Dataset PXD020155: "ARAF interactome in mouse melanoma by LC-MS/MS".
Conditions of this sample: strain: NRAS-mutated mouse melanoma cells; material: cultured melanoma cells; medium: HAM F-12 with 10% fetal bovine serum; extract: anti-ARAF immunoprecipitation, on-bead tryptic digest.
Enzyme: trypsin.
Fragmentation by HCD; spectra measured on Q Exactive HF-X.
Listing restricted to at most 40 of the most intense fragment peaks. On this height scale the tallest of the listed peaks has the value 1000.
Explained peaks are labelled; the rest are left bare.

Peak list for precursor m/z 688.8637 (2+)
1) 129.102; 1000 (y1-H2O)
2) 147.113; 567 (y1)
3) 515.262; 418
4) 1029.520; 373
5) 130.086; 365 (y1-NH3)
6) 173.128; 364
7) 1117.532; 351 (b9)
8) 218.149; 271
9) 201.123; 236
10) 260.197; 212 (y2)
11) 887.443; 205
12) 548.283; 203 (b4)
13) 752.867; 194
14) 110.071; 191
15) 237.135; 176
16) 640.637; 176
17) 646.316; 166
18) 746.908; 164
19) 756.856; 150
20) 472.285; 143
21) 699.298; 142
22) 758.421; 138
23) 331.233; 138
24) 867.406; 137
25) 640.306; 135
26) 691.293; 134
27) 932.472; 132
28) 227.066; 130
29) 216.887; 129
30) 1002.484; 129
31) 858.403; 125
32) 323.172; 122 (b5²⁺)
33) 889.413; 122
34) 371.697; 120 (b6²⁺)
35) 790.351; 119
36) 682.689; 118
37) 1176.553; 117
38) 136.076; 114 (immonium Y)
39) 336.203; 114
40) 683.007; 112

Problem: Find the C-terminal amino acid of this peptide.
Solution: K (lysine).

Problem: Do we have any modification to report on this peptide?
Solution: Negative.

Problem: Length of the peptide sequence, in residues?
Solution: 11 residues long.

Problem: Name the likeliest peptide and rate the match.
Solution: YREVPPPYDIK - 99%
Probably co-isolated: SLSSDEATNPISR (2+), giving b2 201.12, y4 472.29, y7 758.42, y9 1002.48, y11 1176.55